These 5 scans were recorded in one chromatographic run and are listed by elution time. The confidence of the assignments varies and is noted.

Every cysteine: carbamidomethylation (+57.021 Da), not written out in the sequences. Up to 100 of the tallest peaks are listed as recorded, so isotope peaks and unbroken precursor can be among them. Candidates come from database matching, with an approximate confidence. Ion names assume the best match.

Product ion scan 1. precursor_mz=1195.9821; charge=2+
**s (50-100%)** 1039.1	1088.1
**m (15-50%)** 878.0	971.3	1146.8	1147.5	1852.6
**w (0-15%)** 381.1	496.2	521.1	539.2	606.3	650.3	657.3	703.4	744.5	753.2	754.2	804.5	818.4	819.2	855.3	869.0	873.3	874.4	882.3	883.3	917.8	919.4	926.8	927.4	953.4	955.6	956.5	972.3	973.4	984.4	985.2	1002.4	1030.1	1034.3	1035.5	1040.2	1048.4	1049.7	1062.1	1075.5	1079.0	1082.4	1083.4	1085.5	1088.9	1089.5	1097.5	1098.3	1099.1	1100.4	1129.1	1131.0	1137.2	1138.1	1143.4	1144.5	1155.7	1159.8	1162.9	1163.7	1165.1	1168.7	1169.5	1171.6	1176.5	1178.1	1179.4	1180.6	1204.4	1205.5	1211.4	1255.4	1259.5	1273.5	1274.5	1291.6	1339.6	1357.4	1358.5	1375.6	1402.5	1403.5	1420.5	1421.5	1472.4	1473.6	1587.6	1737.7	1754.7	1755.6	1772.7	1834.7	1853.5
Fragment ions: 971.3 y9; 1100.4 y10 +E; 1357.4 y13 +GAE; 1472.4 y14 +D; 926.8 y18++; 1088.1 y21++ +PPQ; 539.2 b5; 919.4 b9; 1034.3 b10 +D; 1291.6 b13 +GAE; 1420.5 b14 +E; 873.3 y9-H3PO4; 1002.4 y10-H3PO4; 1211.4 y11-H2O; 1259.5 y13-H3PO4; 1754.7 y18-H3PO4; 1834.7 y18-H2O; 1079.0 y21-H2O++; 1402.5 b14-H2O; 1772.7 b18-H3PO4; 878.0 y18-H3PO4++ or y17++; 1039.1 y21-H3PO4++ or y20++; 1852.6 y18 or b18-H2O; 1146.8 precursor-H3PO4++; 972.3 y9 13C; 1358.5 y13 13C; 1421.5 b14 13C; 1473.6 y14 13C
Putative peptide: ESPPQPPADDGAEEPGS[Phospho]ETSDAK (prob. 70%); else ESPPQPPADDGAEEPGSETS[Phospho]DAK (prob. 20%); else ESPPQPPADDGAEEPGSET[Phospho]SDAK (prob. 10%)
Same sequence; the site is what is uncertain.
Taxon: Mus musculus

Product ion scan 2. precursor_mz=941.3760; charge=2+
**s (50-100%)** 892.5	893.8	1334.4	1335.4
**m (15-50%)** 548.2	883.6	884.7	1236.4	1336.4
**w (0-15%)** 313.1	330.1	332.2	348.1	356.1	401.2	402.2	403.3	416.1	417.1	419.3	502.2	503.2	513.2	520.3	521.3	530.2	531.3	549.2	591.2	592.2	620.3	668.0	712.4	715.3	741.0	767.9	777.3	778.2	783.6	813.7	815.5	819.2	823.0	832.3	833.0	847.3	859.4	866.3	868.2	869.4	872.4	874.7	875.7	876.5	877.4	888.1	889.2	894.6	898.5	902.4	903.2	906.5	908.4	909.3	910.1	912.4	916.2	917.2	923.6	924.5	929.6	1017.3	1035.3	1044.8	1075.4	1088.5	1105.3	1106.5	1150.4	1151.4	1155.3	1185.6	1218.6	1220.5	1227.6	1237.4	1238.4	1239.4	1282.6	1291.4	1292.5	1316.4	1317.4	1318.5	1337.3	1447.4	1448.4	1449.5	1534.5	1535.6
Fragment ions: 591.2 y4; 777.3 y6 +GE; 1035.3 y8 +EE; 1150.4 y9 +D; 1237.4 y10 +S; 1334.4 y11 +P; 1447.4 y12 +L; 1534.5 y13 +S; 832.3 y14++ +E; 348.1 b3 +FAE; 548.2 b5 +SL; 847.3 b8 +PSD; 1105.3 b10 +EE; 1291.4 b12 +GE; 1236.4 y11-H3PO4; 1316.4 y11-H2O; 1317.4 y11-NH3; 330.1 b3-H2O; 530.2 b5-H2O; 520.3 a5; 892.5 precursor-H3PO4++; 531.3 b5-H2O 13C; 549.2 b5 13C; 592.2 y4 13C; 778.2 y6 13C; 1151.4 y9 13C; 1238.4 y10 13C; 1292.5 b12 13C; 1318.5 y11-NH3 13C; 1335.4 y11 13C; 1448.4 y12 13C; 1535.6 y13 13C
Putative peptide: FAESLPSDEEGENYS[Phospho]K (prob. 75%); else FAESLPSDEEGENY[Phospho]SK (prob. 25%)
Same sequence; the site is what is uncertain.
Taxon: Mus musculus

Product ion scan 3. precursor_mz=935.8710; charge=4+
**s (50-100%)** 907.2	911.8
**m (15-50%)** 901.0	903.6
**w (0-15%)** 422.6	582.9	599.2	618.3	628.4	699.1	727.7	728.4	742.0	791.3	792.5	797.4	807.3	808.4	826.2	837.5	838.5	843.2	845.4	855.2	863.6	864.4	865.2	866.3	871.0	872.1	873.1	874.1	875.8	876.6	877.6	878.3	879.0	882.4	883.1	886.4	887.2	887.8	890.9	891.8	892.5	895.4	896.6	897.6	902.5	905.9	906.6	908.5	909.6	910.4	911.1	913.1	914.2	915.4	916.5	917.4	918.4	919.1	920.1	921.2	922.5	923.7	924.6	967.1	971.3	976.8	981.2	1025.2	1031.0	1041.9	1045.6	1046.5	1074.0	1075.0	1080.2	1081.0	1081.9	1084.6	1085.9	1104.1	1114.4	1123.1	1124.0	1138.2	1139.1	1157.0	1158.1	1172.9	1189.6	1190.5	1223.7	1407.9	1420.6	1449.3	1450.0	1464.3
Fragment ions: 618.3 y5; 1081.0 b20++; 1223.7 b23-H3PO4++; 911.8 precursor-H3PO4++++
Putative peptide: SSHQDATDPEALWGVHQTEADS[Phospho]TS[Phospho]EGPEDEAQR (prob. 60%); else SSHQDATDPEALWGVHQTEADS[Phospho]T[Phospho]SEGPEDEAQR (prob. 15%); else SSHQDATDPEALWGVHQTEADST[Phospho]S[Phospho]EGPEDEAQR (prob. 15%)
Same sequence; the site is what is uncertain.
Taxon: Mus musculus

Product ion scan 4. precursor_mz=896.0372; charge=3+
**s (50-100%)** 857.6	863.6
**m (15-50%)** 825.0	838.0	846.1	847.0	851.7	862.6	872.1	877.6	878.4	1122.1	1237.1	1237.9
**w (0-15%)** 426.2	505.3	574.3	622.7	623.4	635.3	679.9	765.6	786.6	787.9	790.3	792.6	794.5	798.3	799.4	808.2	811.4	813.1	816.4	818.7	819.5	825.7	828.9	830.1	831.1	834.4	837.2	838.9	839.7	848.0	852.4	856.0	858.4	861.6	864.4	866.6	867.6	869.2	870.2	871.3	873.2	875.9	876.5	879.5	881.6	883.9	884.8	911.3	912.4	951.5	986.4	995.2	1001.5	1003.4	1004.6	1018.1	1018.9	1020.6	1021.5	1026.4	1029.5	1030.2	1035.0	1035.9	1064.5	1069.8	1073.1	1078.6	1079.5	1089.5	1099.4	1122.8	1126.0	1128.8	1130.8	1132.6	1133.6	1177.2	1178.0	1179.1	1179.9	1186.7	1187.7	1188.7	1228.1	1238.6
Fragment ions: 635.3 y5; 679.9 y11++; 794.5 y14++ +GGD; 1122.1 y19++; 1237.1 y21++ +TE; 825.0 y21+++; 1099.4 b9; 834.4 b8-H3PO4; 863.6 precursor-H3PO4+++
Putative peptide: NVTESSS[Phospho]FS[Phospho]GGDNPHVLYSPEFR (prob. 40%); else NVTESS[Phospho]SFS[Phospho]GGDNPHVLYSPEFR (prob. 30%); else NVTES[Phospho]SSFS[Phospho]GGDNPHVLYSPEFR (prob. 10%); else NVTESS[Phospho]S[Phospho]FSGGDNPHVLYSPEFR (prob. 5%)
Same sequence; the site is what is uncertain.
Taxon: Mus musculus

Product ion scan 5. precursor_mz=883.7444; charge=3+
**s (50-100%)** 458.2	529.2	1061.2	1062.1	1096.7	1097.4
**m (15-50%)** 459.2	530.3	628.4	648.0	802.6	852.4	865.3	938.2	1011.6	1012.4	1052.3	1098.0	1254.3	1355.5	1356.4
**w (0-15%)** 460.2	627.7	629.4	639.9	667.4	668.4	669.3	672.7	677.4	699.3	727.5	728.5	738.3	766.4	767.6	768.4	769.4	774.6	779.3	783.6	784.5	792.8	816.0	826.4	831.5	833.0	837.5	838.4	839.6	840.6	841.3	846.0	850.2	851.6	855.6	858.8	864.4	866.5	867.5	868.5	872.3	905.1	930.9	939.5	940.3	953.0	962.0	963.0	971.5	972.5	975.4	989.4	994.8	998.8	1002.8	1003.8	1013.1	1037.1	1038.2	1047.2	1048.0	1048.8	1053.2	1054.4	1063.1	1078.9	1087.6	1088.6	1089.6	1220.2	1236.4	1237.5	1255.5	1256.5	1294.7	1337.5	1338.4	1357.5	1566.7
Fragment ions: 458.2 y4; 529.2 y5 +A; 628.4 y6 +V; 727.5 y7 +V; 971.5 y9 +DE; 1294.7 y12 +PLL; 648.0 y12++; 855.6 y16++; 1254.3 b11; 1355.5 b12 +T; 962.0 b17++; 1011.6 b18++ +V; 1061.2 b19++ +V; 1096.7 b20++ +A; 1236.4 b11-H2O; 1337.5 b12-H2O; 1338.4 b12-NH3; 953.0 b17-H2O++; 1048.0 b20-H3PO4++; 1087.6 b20-H2O++; 459.2 y4 13C; 530.3 y5 13C; 1237.5 b11-H2O 13C; 1255.5 b11 13C; 1356.4 b12 13C
Putative peptide: TGLCS[Phospho]PEDNSLTPLLDEVVAPEGR (prob. 80%); else T[Phospho]GLCSPEDNSLTPLLDEVVAPEGR (prob. 10%)
Same sequence; the site is what is uncertain.
Taxon: Mus musculus

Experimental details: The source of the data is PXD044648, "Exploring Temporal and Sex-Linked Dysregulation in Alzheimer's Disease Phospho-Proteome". organism=Mus musculus. Sample conditions: material: hippocampus; time: 9 months of age; extract: TiO2-enriched phosphopeptides. The peptides come from proteins digested with trypsin. Mass spectrometer: LTQ Orbitrap Elite. Fragmentation method: CID. Fragment m/z values are accurate only to about 0.5.